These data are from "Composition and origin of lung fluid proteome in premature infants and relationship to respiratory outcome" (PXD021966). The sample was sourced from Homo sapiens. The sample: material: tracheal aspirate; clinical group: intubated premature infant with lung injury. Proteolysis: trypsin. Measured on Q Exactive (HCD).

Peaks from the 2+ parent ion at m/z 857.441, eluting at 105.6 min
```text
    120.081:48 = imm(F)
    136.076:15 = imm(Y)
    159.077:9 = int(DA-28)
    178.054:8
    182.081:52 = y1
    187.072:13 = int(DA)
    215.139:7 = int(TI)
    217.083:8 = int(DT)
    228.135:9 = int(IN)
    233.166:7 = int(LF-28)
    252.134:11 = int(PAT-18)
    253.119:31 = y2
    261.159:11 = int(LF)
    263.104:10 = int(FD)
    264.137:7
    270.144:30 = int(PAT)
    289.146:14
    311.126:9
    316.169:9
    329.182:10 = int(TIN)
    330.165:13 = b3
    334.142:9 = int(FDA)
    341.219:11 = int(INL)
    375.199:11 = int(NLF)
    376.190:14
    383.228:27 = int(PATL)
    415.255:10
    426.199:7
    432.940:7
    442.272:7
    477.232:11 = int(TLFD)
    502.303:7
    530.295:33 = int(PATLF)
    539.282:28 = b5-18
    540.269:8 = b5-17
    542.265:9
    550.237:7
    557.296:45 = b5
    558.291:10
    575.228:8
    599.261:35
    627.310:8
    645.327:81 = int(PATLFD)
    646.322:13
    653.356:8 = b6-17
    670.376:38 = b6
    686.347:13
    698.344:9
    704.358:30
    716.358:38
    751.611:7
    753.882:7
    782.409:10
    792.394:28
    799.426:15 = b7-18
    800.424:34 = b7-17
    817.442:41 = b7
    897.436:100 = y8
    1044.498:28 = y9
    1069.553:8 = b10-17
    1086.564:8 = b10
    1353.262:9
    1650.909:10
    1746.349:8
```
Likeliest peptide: IDTINLFPATLFDAY (98%)
Modifications: none
Formula: C82H120N16O24
Calculated mass: 1712.8661 Da
Share of listed intensity explained: 70%
Bonds covered: 7 of 14
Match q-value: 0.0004
From protein: Ceruloplasmin (CP, P00450)
Position in protein: 311-325
Organism: Homo sapiens
Peptide ends: one end was not made by the enzyme
Stretches of unproven order: I1-T3, I4-N5, P8-T10, L11-D13